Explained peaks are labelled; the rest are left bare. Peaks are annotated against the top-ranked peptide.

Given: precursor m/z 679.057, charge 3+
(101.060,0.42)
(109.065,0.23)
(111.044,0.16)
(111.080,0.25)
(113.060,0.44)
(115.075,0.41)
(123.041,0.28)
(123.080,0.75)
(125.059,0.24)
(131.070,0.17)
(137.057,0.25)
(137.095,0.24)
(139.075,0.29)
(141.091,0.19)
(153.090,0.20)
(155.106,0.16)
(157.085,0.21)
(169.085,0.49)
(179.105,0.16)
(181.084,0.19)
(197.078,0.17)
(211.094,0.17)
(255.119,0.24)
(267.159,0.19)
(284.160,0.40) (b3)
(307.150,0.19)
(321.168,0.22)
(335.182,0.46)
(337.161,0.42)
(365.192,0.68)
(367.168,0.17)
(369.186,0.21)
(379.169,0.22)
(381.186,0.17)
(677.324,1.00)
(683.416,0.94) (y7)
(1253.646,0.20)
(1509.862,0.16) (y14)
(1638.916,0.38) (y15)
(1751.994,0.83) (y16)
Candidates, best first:
1. (ac)-AAVLESLLREEVPVAAAVR - about even
Precursor neutral mass: 2034.149 Da

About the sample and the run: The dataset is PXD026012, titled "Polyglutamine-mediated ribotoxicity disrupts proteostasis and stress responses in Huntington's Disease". The study covers Homo sapiens and Mus musculus. Enzymatic digestion was performed using trypsin. Note that fragments of known charge are reported as if singly charged.